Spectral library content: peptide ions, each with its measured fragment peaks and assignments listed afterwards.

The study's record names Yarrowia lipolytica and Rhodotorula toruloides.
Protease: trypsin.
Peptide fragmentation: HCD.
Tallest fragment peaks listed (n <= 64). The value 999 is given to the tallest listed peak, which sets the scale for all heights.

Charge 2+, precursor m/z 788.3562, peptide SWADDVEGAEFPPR
132.080	94	?
136.075	999	?
147.111	123	?
148.205	159	?
148.214	221	?
148.226	446	?
175.118	250	y1
178.325	241	?
187.086	227	?
199.106	97	?
201.068	99	?
226.119	91	?
246.123	496	a2
256.001	100	?
259.994	90	?
274.117	546	b2
299.138	123	?
345.158	104	b3
369.224	458	y3
390.780	109	?
473.259	123	?
499.269	105	y4-17
512.230	116	?
516.294	238	y4
614.006	118	?
623.324	171	?
645.331	171	y5
677.320	143	?
693.321	194	?
700.351	251	?
704.252	108	?
714.848	142	?
725.381	207	?
748.360	279	?
764.359	496	?
773.394	535	y7
774.816	181	?
782.328	244	?
799.607	108	?
863.428	136	?
888.440	131	?
889.468	137	?
902.436	787	y8
911.421	300	?
913.388	215	?
927.430	217	?
945.476	172	?
958.433	133	?
1001.502	308	y9
1014.498	226	?
1015.514	290	?
1026.503	125	?
1027.496	155	?
1068.999	228	?
1074.504	192	?
1090.488	286	?
1116.548	387	?
1173.540	241	?
1231.557	622	y11
1244.601	118	?
1272.583	183	?
1273.604	228	?
1302.594	995	y12
1331.599	128	?
Confidence: confident, 99%

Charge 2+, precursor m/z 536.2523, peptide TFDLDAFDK
110.071	206	?
120.080	151	Imm-F
129.102	54	y1-18
136.076	110	?
147.112	55	y1
157.133	310	?
175.119	124	?
178.307	90	?
178.326	210	?
185.128	237	?
186.123	267	?
187.144	152	?
201.124	43	?
214.119	198	?
215.119	35	?
215.139	76	?
221.128	956	a2
243.134	158	?
249.123	202	b2
257.164	34	?
262.140	54	y2
263.102	35	?
272.171	50	?
276.166	179	?
278.114	52	?
285.155	167	?
288.193	37	?
298.212	112	?
314.172	45	?
323.189	265	?
344.147	40	int(DLD)
359.203	60	?
364.151	124	b3
385.252	41	?
398.240	59	?
407.158	36	?
409.208	74	y3
415.183	41	int(DLDA)
429.730	83	?
472.286	39	?
480.244	122	y4
485.730	54	y8^2
548.323	41	?
559.319	125	?
595.272	137	y5
645.372	851	?
647.351	38	?
672.401	176	?
673.407	228	?
708.355	204	y6
721.328	33	?
756.393	57	?
761.393	42	?
774.413	220	?
785.484	63	?
786.487	180	?
823.382	999	y7
856.519	126	?
857.522	425	?
858.465	97	?
887.497	441	?
905.502	64	?
933.483	208	?
970.457	93	y8
Confidence: confident, 99%